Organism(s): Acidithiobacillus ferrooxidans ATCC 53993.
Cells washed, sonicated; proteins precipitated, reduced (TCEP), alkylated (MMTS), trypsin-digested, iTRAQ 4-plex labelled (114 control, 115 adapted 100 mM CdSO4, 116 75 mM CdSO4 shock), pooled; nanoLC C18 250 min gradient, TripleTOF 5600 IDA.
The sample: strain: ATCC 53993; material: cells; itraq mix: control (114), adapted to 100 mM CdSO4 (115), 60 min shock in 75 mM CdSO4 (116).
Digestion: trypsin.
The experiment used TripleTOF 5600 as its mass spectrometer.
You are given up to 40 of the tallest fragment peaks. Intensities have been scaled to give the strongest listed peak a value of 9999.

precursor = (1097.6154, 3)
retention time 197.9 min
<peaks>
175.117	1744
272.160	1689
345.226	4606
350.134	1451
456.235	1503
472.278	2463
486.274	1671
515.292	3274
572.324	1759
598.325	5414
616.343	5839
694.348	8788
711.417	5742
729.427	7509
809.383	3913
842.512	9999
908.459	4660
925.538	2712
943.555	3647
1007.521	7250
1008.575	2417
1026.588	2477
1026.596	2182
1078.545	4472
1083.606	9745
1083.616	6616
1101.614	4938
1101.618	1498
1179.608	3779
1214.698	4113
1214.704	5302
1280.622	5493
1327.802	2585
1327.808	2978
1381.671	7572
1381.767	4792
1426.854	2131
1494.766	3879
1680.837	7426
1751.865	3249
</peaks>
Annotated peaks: 175.12 is y1; 272.16 is int. TGL; 345.23 is y3; 350.13 is int. DYA; 515.29 is b4; 598.33 is b5-H2O; 616.34 is b5; 694.35 is y6; 711.42 is b6-H2O; 729.43 is b6; 809.38 is y7; 842.51 is b7; 908.46 is y8; 925.54 is b8-H2O; 943.56 is b8; 1007.52 is y9; 1026.60 is b9-H2O; 1078.55 is y10; 1083.62 is b10-H2O; 1101.62 is b10; 1179.61 is y11; 1214.70 is b11; 1327.80 is b12; 1381.67 is y13; 1426.85 is b13; 1494.77 is y14; 1680.84 is y16; 1751.87 is y17
Assignment: [+144.1021]-VAAETLITTGLIVLAGEITTTAVVDYADVAR [high]
Mods: an iTRAQ 4-plex tag on the N-terminus
Mass error: +3.1 ppm
Explained intensity: 74%
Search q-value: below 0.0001
Measured neutral mass: 3289.824 Da
Order not shown by the fragments: V1-E4, T9-G10, G16-E17, Y26-D28, V29-A30